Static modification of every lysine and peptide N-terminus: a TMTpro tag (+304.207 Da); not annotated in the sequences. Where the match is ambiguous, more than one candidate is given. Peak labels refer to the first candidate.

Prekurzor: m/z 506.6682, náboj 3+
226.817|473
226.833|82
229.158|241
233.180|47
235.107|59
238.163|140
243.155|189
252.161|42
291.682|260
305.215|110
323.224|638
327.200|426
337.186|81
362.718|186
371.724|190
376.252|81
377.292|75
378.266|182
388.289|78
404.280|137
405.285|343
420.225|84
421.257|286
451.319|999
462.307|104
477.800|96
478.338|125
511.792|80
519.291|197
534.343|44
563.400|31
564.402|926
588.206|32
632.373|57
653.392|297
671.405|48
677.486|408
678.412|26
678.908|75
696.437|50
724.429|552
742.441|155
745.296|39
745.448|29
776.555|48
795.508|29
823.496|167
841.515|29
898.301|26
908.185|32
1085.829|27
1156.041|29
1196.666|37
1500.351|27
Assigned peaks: y1 (451.319), y2 (564.402), b5-H2O (724.429), y3 (677.486), b4-H2O (653.392), a1 (378.266), b6-H2O (823.496), b5 (742.441), intact tag (305.215), internal PPAA (337.186), b4 (671.405), y4 (776.555), b6 (841.515)
Proposed peptides:
- TPPAAVLLK: secure, 99%
Modifications: only the fixed ones | Chemical formula: C59[13C]14H126N12[15N]4O17 | Calculated mass: 1516.9838 Da | Error: -0.7 ppm | Intensity explained: 43% | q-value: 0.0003 | Precursor neutral mass: 1516.983 Da | Order not shown by the fragments: T1-A4

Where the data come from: enzyme=trypsin. Which instrument? Orbitrap Fusion Lumos.